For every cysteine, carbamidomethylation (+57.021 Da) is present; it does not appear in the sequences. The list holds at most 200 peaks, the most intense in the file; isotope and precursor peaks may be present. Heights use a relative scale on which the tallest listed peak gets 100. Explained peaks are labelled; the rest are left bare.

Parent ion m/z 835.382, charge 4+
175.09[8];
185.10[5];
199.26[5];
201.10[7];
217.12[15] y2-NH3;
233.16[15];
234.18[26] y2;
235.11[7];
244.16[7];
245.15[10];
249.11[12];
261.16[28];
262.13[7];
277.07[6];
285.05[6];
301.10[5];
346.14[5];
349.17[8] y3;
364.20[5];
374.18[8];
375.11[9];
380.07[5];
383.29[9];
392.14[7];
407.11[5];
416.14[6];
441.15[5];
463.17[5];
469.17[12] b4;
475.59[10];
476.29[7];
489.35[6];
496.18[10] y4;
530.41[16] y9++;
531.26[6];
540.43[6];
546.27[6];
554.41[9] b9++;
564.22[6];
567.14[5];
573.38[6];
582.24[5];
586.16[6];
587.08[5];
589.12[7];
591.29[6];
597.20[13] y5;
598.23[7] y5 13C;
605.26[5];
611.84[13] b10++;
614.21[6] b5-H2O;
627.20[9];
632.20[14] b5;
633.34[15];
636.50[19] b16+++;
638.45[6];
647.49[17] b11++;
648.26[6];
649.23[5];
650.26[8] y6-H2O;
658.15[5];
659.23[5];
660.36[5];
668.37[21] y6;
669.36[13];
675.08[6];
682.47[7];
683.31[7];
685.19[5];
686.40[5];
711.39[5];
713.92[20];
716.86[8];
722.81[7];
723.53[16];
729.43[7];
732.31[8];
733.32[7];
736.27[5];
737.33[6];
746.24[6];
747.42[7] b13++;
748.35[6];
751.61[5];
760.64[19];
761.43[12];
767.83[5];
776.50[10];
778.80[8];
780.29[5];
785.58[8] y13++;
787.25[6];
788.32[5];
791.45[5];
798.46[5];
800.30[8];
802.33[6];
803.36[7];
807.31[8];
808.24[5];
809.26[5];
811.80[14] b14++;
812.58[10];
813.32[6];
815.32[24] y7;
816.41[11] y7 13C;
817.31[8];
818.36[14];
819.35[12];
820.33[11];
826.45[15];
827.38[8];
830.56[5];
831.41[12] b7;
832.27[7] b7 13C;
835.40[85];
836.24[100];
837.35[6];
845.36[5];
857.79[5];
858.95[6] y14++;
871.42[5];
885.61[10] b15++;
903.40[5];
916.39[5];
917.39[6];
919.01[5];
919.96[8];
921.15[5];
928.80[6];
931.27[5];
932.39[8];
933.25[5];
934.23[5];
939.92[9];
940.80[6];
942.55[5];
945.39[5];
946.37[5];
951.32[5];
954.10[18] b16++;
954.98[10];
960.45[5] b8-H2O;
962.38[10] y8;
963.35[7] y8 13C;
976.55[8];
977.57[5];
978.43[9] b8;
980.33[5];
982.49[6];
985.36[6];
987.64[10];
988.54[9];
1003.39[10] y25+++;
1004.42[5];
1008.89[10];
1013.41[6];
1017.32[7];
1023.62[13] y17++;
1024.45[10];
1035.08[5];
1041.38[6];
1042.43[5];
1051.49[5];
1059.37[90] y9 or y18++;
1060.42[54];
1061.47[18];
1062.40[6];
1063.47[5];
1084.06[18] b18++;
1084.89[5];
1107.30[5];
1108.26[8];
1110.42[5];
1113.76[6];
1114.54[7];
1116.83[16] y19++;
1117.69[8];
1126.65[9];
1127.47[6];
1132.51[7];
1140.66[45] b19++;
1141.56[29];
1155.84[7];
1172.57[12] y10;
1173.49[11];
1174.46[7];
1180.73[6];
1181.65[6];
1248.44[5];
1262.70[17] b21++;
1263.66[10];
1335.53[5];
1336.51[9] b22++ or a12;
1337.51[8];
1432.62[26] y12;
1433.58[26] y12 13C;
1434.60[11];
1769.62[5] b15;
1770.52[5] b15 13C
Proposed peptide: DSEHYKAFEDAAEEFHPYIPFFATFDSK
Reliability: secure
Next best: none in contention
PTMs: none
Bond coverage: 21 of 27
Source protein: Calsequestrin-1 (CASQ1, P31415)
Location: 190-217
Order taken from the database: D1-E3, K6-A7, A12-E13, P17-Y18, S27-K28

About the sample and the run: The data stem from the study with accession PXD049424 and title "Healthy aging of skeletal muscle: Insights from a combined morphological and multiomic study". Sample species: Homo sapiens. Sample details: material: skeletal muscle biopsy; clinical group: healthy (no neuromuscular disorder); extract: whole tissue protein lysate, tryptic digest. Protease: trypsin. Instrument: Orbitrap Fusion Lumos, HCD. Expect fragment mass errors of up to 0.5 m/z.